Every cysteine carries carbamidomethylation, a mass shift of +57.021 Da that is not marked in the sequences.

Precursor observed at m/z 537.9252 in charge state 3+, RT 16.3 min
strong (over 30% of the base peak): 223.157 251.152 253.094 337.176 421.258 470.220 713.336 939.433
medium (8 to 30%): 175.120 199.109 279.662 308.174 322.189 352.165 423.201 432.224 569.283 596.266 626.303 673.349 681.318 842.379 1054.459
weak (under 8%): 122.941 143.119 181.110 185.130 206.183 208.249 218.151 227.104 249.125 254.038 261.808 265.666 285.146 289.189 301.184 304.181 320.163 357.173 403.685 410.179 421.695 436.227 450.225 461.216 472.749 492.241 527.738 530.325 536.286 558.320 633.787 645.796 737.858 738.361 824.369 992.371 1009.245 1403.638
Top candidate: HLAVHDPESGHQER
Posterior probability: 99%
Lower-ranked matches: n/a
Mods: none | Elemental formula: C67H102N24O23 | Calculated monoisotopic mass: 1610.7550 Da | Explained intensity: 88% | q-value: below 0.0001 | Protein match: Transcriptional repressor CTCFL-like (LOC113503682, A0A7E5WLA4) | Protein positions: 494-507 | Neutral mass: 1610.754 Da
Ions assigned: 175.120 y1+ | 185.130 int(LA) | 199.109 int(PE-CO) | 223.157 a2+ | 227.104 int(PE) | 251.152 b2+ | 253.094 int(HD) | 279.662 b5++ | 285.146 y4++ | 304.181 b3-H2O+ | 308.174 int(AVH) | 322.189 b3+ | 337.176 b6++ | 352.165 int(VHD) | 357.173 y6++ | 410.179 int(SGHQ) | 421.258 b4+ | 421.695 y7++ | 423.201 int(AVHD) | 432.224 y3+ | 450.225 b8++ | 461.216 y8-H2O++ | 470.220 y8++ | 492.241 y13+++ | 527.738 y9++ | 530.325 a5+ | 558.320 b5+ | 569.283 y4+ | 596.266 y10++ | 626.303 y5+ | 645.796 y11++ | 673.349 b6+ | 681.318 y12++ | 713.336 y6+ | 737.858 y13++ | 738.361 y13++ isotope | 824.369 y7-H2O+ | 842.379 y7+ | 939.433 y8+ | 1054.459 y9+

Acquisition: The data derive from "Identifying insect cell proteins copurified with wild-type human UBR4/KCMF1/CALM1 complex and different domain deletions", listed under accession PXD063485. Sample origin: Trichoplusia ni. Recorded for this sample: strain: High Five cells; material: purified recombinant human UBR4/KCMF1/CALM1 complex with copurified insect proteins; extract: HisTrap affinity and size-exclusion purification. The enzyme used for digestion was trypsin. Fragmentation: HCD; instrument: Orbitrap Exploris 480.